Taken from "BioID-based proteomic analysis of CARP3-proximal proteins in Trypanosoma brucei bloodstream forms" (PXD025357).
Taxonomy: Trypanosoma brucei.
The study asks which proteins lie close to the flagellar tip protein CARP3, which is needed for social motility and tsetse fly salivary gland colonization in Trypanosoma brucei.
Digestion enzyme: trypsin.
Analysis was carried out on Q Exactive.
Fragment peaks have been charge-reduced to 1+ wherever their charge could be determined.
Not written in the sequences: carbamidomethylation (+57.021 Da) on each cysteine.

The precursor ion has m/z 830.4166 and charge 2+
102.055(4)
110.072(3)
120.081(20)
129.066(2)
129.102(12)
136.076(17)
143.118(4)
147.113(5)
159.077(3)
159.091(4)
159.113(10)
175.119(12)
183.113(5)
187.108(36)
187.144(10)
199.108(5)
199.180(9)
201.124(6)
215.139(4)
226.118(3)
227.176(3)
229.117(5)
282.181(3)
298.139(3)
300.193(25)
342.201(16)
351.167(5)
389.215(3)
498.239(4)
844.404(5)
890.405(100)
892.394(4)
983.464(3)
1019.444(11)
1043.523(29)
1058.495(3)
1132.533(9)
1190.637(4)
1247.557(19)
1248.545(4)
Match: SVLIDLEPGTMDS[Formyl]VR, probability 85%
Modified residues: formylation on S13 | Molecular formula: C70H118N18O26S | Monoisotopic mass: 1658.8185 Da | Precursor mass error: +0.1 ppm | Backbone bonds with an ion: 8 of 14 | From protein: Tubulin beta chain (TB927.1.2330, Q4GYY6) | Location: 63-77 | Species: Trypanosoma brucei | Precursor neutral mass: 1658.819 Da
Assigned peaks: 102.06 (E immonium), 159.08 (GT internal), 159.11 (a2), 175.12 (y1), 187.11 (b2), 199.18 (LI-28 internal), 201.12 (ID-28 internal), 227.18 (LI internal), 229.12 (ID internal), 282.18 (b3-18), 300.19 (b3), 342.20 (LID internal), 389.22 (y3), 890.41 (y8), 1019.44 (y9), 1132.53 (y10), 1247.56 (y11)